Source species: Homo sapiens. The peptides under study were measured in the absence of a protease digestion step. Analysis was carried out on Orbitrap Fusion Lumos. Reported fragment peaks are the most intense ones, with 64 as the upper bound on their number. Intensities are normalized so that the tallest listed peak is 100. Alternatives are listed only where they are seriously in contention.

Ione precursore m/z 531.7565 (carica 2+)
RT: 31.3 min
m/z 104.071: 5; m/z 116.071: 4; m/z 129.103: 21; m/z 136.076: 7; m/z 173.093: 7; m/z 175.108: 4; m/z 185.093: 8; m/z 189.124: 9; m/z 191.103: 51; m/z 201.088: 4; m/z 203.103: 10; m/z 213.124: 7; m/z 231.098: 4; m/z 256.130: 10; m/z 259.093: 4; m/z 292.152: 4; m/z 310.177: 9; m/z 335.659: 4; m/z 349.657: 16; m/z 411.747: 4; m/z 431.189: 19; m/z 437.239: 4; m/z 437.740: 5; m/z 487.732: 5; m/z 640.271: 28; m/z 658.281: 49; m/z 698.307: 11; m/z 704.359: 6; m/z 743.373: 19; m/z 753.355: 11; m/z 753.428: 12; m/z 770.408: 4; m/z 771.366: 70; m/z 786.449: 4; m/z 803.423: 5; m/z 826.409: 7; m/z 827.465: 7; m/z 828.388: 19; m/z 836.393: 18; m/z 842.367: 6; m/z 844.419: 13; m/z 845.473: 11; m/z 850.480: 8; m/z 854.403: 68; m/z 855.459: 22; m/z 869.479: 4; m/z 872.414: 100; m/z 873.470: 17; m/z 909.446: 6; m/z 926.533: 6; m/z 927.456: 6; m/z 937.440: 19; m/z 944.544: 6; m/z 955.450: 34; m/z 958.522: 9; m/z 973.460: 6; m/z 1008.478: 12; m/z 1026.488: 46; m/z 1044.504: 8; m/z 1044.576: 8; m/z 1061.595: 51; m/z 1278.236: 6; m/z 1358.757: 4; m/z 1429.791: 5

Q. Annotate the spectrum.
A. 173.09: y(2)-H2O, 175.11: int TT-CO, 185.09: int TT-H2O, 191.10: y(2), 203.10: int TT, 231.10: a(2), 259.09: b(2), 292.15: y(3), 640.27: b(5)-H2O, 658.28: b(5), 743.37: a(6), 753.36: b(6)-H2O, 771.37: b(6), 844.42: a(7), 854.40: b(7)-H2O, 872.41: b(7), 955.45: b(8)-H2O, 973.46: b(8)

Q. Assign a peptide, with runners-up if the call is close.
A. EERQDLTTA
Conf.: near certain, 99%

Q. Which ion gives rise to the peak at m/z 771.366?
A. m/z 771.366 corresponds to b(6), i.e. the first 6 residues (EERQDL), charge 1+.

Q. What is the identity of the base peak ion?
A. Ion b(7) is the peak at m/z 872.414: the first 7 residues (EERQDLT), charge 1+.